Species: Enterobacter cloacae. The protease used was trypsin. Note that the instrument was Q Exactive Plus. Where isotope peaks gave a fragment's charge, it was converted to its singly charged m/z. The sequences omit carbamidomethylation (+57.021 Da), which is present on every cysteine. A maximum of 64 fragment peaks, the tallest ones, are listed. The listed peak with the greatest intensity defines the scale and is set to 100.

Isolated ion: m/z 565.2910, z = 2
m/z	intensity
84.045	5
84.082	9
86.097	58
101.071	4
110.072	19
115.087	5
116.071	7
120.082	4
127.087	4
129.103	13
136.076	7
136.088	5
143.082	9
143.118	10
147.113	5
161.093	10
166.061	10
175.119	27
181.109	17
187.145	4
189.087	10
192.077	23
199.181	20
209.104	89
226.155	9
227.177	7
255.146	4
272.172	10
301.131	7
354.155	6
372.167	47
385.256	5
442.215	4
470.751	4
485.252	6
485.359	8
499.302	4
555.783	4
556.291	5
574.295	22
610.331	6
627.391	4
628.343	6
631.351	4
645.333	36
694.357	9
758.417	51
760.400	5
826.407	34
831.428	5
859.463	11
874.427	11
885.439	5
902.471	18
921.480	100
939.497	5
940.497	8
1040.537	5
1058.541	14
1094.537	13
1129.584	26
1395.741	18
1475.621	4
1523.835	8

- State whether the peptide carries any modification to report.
  No modifications to list.

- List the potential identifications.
  AHYLAGGLGDR
Estimated probability: 0.99

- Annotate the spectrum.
  * 86.097 = imm L/I
* 110.072 = imm H
* 136.076 = imm Y
* 175.119 = y1
* 181.109 = a2
* 209.104 = b2
* 301.131 = internal-HY
* 354.155 = b3-H2O
* 372.167 = b3
* 485.252 = b4
* 556.291 = b5
* 574.295 = y6
* 645.333 = y7
* 758.417 = y8
* 921.480 = y9
* 1040.537 = y10-H2O
* 1058.541 = y10
* 1129.584 = precursor